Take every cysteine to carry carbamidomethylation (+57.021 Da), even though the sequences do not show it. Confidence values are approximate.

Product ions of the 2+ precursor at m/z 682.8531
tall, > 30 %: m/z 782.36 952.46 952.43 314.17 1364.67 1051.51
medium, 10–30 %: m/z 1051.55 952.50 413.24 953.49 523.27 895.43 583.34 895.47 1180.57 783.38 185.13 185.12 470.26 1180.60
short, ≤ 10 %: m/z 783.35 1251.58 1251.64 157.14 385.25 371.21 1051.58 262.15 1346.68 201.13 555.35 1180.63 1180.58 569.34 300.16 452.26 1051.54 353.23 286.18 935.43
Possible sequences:
1. LAEVGIVCNFSR | very strong, 99%
Backbone bonds with an ion: 7 of 11
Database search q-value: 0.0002
Taxon: Fasciola hepatica
Neutral mass: 1363.692 Da
Interpreted peaks: 157.14 a2; 262.15 y2; 286.18 a3; 300.16 internal AEV; 314.17 b3; 385.25 a4; 413.24 b4; 452.26 b5-H2O; 470.26 b5; 523.27 y4; 555.35 a6; 583.34 b6; 782.36 y6; 895.43 y7; 935.43 y8-NH3; 952.46 y8; 1051.54 y9; 1180.57 y10

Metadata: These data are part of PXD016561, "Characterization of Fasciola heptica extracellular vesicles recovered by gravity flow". Species sampled: Fasciola hepatica. The study characterises the protein cargo of extracellular vesicles released in vitro by adult Fasciola hepatica and isolated by a gravity flow dialysis method, comparing it with vesicles from differential centrifugation, and tests their immunomodulatory effects on murine dendritic cells. The deposited data are a shotgun proteomics identification of the gravity-flow vesicles. The sample: material: extracellular vesicles from excretory-secretory products; time: adult stage, 5 h culture; extract: gravity flow dialysis isolation. Proteins were subjected to digestion with trypsin.